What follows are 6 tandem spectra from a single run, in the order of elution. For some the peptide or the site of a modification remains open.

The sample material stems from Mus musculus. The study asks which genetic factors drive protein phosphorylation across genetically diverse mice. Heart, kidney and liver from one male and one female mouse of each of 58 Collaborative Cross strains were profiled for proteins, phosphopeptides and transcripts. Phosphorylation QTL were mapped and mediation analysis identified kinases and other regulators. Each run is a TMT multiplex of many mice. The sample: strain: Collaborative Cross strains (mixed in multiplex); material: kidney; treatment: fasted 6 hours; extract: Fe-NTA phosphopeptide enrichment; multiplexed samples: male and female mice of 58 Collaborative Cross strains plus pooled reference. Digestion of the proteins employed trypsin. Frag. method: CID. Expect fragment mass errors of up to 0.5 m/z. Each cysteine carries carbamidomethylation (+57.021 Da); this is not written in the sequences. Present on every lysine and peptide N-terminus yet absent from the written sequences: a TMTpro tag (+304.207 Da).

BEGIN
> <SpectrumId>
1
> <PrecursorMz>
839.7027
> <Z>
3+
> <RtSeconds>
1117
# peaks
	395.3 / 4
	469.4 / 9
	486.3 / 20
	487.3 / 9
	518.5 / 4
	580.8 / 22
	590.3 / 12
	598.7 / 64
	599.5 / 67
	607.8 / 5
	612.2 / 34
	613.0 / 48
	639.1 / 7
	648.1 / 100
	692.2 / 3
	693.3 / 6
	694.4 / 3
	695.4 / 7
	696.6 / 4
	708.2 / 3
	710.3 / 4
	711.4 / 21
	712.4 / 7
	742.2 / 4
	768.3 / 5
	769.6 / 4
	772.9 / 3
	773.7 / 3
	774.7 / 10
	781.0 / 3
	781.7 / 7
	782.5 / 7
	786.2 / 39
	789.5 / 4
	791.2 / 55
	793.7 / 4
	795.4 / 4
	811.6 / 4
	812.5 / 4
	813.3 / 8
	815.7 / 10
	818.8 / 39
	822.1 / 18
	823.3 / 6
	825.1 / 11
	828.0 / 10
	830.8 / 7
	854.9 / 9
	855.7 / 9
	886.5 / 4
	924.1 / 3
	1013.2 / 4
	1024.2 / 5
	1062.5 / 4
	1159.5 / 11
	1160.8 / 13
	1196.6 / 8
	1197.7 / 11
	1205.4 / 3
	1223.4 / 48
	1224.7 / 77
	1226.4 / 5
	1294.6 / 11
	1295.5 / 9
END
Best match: S[Phospho]ISHPESGDPPTM[Oxidation]AEGEGYR
Confidence in the match: toss-up
Next best: SIS[Phospho]HPESGDPPTM[Oxidation]AEGEGYR (long shot); SISHPES[Phospho]GDPPTM[Oxidation]AEGEGYR (long shot)
Localization is not certain.
Protein: Acyl-coenzyme A thioesterase 11 (Acot11, Q8VHQ9)
Annotation (best match): 469.4 -> b6-H3PO4²⁺, 590.3 -> b8²⁺, 598.7 -> b9-H3PO4²⁺, 612.2 -> y11²⁺, 648.1 -> b9²⁺, 692.2 -> y6-H2O, 693.3 -> y6-NH3, 694.4 -> y6-NH3+i, 710.3 -> y6, 711.4 -> b4-H3PO4, 712.4 -> b4-H3PO4+i, 791.2 -> b4-H2O, 795.4 -> b12²⁺, 854.9 -> y16²⁺, 855.7 -> b14-H3PO4²⁺, 1013.2 -> b17-H3PO4²⁺, 1196.6 -> b9-H3PO4, 1223.4 -> y11, 1294.6 -> b9, 1295.5 -> b9+i

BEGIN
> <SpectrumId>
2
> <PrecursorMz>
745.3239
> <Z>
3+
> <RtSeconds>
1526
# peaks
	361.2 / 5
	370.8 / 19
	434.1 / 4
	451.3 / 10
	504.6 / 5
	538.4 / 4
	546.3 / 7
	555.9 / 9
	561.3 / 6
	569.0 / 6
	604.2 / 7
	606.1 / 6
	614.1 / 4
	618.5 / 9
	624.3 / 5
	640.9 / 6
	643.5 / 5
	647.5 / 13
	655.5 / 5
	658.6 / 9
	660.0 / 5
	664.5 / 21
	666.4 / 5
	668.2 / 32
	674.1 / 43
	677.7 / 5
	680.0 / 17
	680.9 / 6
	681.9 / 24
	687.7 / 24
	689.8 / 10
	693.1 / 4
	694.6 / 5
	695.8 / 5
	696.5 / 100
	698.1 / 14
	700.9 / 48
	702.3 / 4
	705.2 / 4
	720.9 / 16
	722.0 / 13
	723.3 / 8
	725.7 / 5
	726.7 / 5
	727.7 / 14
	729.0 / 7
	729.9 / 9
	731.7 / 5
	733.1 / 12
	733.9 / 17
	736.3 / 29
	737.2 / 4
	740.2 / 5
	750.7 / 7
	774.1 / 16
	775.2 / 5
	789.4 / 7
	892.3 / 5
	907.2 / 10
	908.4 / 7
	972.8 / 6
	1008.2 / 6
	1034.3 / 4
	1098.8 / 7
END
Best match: GGAAGSS[Phospho]PEQTS[Phospho]PPGGAWR
Confidence in the match: very likely
Next best: GGAAGS[Phospho]SPEQTS[Phospho]PPGGAWR (long shot)
Localization is not certain.
Protein: non-specific serine/threonine protein kinase (Mapkapk2, A0A4P3APB9)
Annotation (best match): 361.2 -> y2, 370.8 -> y7²⁺, 546.3 -> y5, 561.3 -> b4, 569.0 -> y10²⁺, 618.5 -> b5, 664.5 -> b11²⁺, 681.9 -> y12²⁺, 723.3 -> y7-NH3, 907.2 -> y8

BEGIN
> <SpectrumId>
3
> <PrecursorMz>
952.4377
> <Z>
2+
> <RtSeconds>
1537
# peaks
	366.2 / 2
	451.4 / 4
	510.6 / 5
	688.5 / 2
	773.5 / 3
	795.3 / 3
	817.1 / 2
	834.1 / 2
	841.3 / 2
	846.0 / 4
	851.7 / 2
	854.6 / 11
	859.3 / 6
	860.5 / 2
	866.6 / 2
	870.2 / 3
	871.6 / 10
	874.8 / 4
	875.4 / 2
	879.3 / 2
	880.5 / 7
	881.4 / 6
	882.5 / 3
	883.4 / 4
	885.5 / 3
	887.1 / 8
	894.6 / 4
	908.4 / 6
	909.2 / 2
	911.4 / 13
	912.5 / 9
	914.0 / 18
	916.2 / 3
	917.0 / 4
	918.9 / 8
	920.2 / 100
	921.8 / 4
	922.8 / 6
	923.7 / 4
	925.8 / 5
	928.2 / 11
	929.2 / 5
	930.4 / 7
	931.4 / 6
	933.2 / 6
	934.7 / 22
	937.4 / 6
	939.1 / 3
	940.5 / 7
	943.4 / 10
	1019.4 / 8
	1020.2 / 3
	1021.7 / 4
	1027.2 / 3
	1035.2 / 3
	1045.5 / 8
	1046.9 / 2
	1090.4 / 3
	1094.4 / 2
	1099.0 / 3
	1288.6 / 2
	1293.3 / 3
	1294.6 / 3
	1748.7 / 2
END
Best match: YM[Oxidation]EDST[Phospho]YYK
Confidence in the match: toss-up
Next best: YM[Oxidation]EDS[Phospho]TYYK (long shot)
Localization is not certain.
Protein: Focal adhesion kinase 1 (Ptk2, P34152)
Annotation (best match): 451.4 -> y1, 841.3 -> b4-H2O, 859.3 -> b4, 928.2 -> b5-H2O, 929.2 -> b5-H2O+i, 940.5 -> y4-H2O, 943.4 -> precursor-H2O²⁺, 1045.5 -> y5

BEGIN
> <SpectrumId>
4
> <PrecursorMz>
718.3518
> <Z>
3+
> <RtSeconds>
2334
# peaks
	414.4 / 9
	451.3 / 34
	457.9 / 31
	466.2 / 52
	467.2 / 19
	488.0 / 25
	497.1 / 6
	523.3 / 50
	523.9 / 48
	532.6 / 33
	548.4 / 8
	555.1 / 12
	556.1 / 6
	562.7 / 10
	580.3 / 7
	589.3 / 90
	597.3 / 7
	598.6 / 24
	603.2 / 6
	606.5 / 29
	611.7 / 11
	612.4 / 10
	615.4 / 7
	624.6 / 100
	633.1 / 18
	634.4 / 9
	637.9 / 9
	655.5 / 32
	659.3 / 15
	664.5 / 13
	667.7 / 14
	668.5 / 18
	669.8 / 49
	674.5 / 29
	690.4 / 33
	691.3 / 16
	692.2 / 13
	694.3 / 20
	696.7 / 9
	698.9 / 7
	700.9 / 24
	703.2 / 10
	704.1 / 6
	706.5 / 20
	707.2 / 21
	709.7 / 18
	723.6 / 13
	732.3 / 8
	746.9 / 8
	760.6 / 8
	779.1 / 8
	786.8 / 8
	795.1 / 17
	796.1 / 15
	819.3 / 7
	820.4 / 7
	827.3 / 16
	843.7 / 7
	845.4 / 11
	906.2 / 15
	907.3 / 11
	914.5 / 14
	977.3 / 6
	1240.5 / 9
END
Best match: QTEEVTALASEGS[Phospho]PPPR
Confidence in the match: very likely
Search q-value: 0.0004
Protein: Nuclear exosome regulator NRDE2 (Nrde2, Q80XC6)
Annotation: 466.2 -> y4, 467.2 -> y4+i, 532.6 -> y11-H3PO4²⁺ or b7²⁺, 589.3 -> b8²⁺, 624.6 -> b9²⁺, 633.1 -> y5, 667.7 -> b10²⁺, 690.4 -> y6, 691.3 -> y6+i, 732.3 -> b11²⁺, 819.3 -> y7, 906.2 -> y8, 977.3 -> y9

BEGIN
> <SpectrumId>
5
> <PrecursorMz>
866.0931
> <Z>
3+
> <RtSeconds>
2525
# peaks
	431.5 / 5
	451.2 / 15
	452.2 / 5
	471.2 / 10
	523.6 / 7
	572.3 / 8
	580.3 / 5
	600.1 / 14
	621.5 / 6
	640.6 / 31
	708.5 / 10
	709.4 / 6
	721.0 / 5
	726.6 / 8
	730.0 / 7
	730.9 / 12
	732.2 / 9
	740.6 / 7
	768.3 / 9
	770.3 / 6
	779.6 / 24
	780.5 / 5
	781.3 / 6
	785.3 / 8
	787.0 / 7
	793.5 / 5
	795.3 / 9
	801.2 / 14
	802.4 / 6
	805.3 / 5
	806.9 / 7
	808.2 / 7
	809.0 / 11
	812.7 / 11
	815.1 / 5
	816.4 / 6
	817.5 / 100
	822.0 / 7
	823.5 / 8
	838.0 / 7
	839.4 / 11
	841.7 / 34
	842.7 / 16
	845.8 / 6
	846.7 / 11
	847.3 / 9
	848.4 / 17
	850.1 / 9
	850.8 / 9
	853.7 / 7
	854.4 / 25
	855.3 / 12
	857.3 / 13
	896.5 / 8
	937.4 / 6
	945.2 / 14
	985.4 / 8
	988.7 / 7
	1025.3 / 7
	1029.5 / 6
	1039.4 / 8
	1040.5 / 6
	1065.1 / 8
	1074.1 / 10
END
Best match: RS[Phospho]PTDSDVSLDSEDSGLK
Confidence in the match: likely
Next best: RSPTDS[Phospho]DVSLDSEDSGLK (long shot); RSPT[Phospho]DSDVSLDSEDSGLK (long shot)
Localization is not certain.
Annotation (best match): 451.2 -> y1, 452.2 -> y1+i, 471.2 -> b5²⁺, 523.6 -> b7-H3PO4²⁺, 621.5 -> y3, 708.5 -> y4, 709.4 -> y4+i, 779.6 -> b11²⁺, 785.3 -> y12²⁺, 823.5 -> y5, 945.2 -> b14²⁺, 1039.4 -> y7, 1040.5 -> y7+i

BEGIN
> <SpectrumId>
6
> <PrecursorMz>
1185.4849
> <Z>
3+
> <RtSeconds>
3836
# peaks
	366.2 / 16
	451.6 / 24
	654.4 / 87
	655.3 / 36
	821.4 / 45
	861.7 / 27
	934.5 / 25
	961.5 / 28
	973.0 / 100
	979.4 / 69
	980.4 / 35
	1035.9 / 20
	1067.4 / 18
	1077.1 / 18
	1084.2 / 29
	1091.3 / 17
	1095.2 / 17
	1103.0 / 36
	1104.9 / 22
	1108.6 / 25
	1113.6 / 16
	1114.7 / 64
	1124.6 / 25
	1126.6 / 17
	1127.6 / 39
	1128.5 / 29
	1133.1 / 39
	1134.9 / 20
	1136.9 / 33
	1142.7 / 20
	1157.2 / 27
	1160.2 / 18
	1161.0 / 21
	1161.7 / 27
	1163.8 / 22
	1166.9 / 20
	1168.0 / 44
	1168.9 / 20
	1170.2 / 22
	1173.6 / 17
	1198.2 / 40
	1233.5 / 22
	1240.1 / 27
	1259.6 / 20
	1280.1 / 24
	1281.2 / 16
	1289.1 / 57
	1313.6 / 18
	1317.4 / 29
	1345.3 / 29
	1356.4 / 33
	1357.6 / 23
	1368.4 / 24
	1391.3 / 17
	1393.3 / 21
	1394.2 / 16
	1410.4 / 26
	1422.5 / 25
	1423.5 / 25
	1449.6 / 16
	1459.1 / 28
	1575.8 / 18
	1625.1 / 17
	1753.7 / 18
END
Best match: SMES[Phospho]DPEDFSDETNTETLYGTS[Phospho]PPSTPR
Confidence in the match: toss-up
Next best: S[Phospho]MESDPEDFSDETNTETLYGTS[Phospho]PPSTPR (long shot)
Localization is not certain.
Annotation (best match): 654.4 -> y6, 655.3 -> y6+i, 821.4 -> y7, 934.5 -> b5, 961.5 -> y9-H2O, 979.4 -> y9, 980.4 -> y9+i, 1067.4 -> y19²⁺, 1142.7 -> y10, 1198.2 -> y21²⁺, 1317.4 -> b20²⁺, 1356.4 -> y12, 1357.6 -> y12+i, 1368.4 -> y24²⁺, 1422.5 -> b9, 1423.5 -> b9+i, 1753.7 -> b12